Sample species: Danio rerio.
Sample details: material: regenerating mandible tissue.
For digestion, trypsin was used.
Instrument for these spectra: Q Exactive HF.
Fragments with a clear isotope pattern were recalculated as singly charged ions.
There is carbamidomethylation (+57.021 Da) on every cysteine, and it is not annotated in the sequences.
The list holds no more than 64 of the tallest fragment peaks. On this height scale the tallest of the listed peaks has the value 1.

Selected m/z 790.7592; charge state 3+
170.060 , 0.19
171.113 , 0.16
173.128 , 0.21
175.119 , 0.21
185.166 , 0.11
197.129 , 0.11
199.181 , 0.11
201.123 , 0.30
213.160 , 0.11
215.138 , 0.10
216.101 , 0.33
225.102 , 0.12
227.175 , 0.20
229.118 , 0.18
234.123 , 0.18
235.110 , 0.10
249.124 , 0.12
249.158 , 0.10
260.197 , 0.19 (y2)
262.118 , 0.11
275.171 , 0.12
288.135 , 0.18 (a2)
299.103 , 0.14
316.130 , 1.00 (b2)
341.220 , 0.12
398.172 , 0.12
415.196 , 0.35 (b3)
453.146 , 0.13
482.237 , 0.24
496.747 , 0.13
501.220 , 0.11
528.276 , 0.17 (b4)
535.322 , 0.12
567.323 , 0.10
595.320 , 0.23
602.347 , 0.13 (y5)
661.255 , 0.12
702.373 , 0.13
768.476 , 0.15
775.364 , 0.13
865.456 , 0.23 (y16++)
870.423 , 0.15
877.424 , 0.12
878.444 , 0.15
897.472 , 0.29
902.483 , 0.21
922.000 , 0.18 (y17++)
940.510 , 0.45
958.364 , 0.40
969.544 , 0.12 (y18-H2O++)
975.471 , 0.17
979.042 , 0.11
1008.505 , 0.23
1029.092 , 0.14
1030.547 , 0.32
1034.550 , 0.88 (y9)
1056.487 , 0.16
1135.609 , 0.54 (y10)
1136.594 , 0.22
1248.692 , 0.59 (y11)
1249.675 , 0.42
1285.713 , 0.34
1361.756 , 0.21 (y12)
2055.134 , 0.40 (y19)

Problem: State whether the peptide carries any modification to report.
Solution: Modifications to report: none.

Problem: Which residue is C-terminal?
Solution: Lysine, symbol K.

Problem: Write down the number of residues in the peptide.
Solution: Residues: 21.

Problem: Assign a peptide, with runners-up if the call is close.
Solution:
1. WEVLIGSSHIITPTSFLNDLK [confident]

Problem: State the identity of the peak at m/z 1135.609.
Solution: m/z 1135.609, ion y10, the last 10 residues (TPTSFLNDLK), charge 1+.

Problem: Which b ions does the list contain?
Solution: b2, b3 and b4.

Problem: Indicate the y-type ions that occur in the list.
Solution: y2, y5, y9, y10, y11, y12, y16, y17 and y19.